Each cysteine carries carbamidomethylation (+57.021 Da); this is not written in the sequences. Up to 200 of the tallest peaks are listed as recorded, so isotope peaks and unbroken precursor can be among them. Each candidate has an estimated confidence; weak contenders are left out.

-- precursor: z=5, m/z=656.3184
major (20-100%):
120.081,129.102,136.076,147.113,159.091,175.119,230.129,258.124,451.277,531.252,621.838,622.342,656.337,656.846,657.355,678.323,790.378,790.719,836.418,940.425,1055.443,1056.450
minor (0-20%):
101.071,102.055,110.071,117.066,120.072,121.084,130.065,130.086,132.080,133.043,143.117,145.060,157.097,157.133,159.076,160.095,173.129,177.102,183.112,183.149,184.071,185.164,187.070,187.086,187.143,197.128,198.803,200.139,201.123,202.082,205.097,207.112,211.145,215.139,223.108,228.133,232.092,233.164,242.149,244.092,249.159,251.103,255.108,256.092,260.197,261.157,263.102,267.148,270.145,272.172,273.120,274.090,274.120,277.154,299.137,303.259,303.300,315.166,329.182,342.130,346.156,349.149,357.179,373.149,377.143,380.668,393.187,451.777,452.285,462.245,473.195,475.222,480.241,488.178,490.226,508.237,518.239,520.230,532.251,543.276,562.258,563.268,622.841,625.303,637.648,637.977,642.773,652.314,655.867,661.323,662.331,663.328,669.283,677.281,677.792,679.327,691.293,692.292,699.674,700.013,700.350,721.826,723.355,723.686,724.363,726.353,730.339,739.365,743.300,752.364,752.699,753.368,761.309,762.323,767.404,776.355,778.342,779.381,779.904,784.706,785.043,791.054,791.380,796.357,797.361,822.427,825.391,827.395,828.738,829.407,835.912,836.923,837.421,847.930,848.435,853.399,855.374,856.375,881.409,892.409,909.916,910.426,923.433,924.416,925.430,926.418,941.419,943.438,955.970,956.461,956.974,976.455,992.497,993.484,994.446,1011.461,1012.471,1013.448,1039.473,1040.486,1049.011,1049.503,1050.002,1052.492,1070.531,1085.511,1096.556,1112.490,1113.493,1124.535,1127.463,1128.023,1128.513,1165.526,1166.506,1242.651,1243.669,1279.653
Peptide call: SGSYLNSSINSAWSEHSLDPEDIRDELKK (fairly high, 90%)
Mods: none
Molecular formula: C140H217N39O52
Bonds covered: 12 of 28
Protein: Metabotropic glycine receptor (GPR158, Q5T848)
Protein's organism: Homo sapiens
Observed mass: 3276.556 Da
Peak assignments:
- immonium E, 102.055
- immonium H, 110.071
- a2, 117.066
- y1-H2O, 129.102
- y1-NH3, 130.086
- immonium Y, 136.076
- b2, 145.060
- y1, 147.113
- immonium W, 159.091
- immonium W M+1, 160.095
- b3, 232.092
- int. NSA-H2O, 255.108
- int. NSA, 273.120
- int. LNS, 315.166
- int. DPE, 342.130
- b4-H2O, 377.143
- y7++, 451.277
- y7++ M+1, 451.777
- a5, 480.241
- b5-H2O, 490.226
- b5, 508.237
- y10++, 621.838
- y10++ M+1, 622.342
- y10++ M+2, 622.841
- y16+++, 637.648
- y16+++ M+1, 637.977
- b7-H2O, 691.293
- b7-H2O M+1, 692.292
- y17+++, 699.674
- y17+++ M+1, 700.013
- y17+++ M+2, 700.350
- y18+++, 723.355
- y18+++ M+1, 723.686
- y19+++, 752.364
- y19+++ M+1, 752.699
- y20+++, 790.378
- y20+++ M+1, 790.719
- y20+++ M+2, 791.054
- y14++, 847.930
- y14++ M+1, 848.435
- b9-NH3, 892.409
- y16++, 955.970
- y17++, 1049.011
- y17++ M+1, 1049.503
- y17++ M+2, 1050.002
- y10, 1242.651
Probably co-isolated: AWDDFFPGSDR (2+, m/z 656.78): y1 175.119, b2 258.124, b3 373.149, b4 488.178, y5 531.252, y9 1055.443

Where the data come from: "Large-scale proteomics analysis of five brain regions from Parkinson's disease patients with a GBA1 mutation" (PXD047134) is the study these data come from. The biological source of the sample is Homo sapiens. Proteins were digested with trypsin. Instrument: Q Exactive HF, HCD.